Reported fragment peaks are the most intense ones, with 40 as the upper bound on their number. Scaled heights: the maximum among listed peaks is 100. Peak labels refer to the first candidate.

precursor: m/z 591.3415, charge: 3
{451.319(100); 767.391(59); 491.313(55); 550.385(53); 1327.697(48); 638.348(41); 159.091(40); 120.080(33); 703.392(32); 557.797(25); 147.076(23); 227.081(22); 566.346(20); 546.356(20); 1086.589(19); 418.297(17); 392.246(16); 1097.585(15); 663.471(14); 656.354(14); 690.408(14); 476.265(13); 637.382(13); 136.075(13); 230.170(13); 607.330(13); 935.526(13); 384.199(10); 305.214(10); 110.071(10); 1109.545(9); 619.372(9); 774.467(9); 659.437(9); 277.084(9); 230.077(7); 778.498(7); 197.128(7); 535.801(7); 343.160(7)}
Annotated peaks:
Imm-Y: 136.08
whole tag: 305.21
internal NDL: 343.16
y1+: 451.32
y2+: 550.39
y3+: 663.47
y4+: 778.50
b7+: 1109.55
Rank 1: [+304.2071]-VTDPYNDLVK[+304.2071] (good)
Mods: a TMTpro tag on the N-terminus and a TMTpro tag on K10 | Calculated mass: 1771.0013 Da | Bond coverage: 4 of 9 | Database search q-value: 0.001

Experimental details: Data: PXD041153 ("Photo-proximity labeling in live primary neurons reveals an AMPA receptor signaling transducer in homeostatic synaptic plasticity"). Biological source: Rattus norvegicus. Photo-proximity labeling with antibody-conjugated flavin photocatalysts was used in live primary rat neurons to biotinylate and recover proteins near the GluA1 subunit of AMPA receptors. Enriched proteins were quantified by TMT multiplexed proteomics to find interactors, leading to a calcium sensor involved in homeostatic plasticity. Sample conditions: material: primary neurons. Protein cleavage by trypsin. The spectra were recorded on Orbitrap Exploris 480. Processing: isotope clusters collapsed and converted to charge 1; other peaks left as measured.